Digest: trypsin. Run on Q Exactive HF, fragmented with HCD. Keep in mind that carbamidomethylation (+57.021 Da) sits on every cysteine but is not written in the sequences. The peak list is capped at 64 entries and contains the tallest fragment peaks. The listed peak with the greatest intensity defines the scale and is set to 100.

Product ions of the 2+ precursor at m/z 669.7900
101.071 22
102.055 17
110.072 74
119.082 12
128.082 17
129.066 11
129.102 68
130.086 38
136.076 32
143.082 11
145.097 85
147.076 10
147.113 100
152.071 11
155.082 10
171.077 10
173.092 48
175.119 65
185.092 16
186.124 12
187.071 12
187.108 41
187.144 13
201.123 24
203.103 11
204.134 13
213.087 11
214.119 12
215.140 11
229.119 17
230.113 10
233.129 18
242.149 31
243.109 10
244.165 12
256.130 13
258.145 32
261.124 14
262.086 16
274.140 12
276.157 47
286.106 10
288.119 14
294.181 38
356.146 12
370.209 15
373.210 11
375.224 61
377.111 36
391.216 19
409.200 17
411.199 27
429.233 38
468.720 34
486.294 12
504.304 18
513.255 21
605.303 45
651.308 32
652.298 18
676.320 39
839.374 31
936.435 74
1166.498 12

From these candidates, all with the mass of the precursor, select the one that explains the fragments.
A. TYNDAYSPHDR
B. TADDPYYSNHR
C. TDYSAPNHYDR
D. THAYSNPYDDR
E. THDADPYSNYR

TADDPYYSNHR, choice B.

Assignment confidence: 0.99
Explained peaks: {"145.097": "a2", "110.072": "imm H", "936.435": "y7", "175.119": "y1", "173.092": "b2", "676.320": "y5", "468.720": "y7++", "136.076": "imm Y", "839.374": "y6", "513.255": "y4", "409.200": "y3-NH3", "288.119": "b3", "1166.498": "y9", "155.082": "b2-H2O"}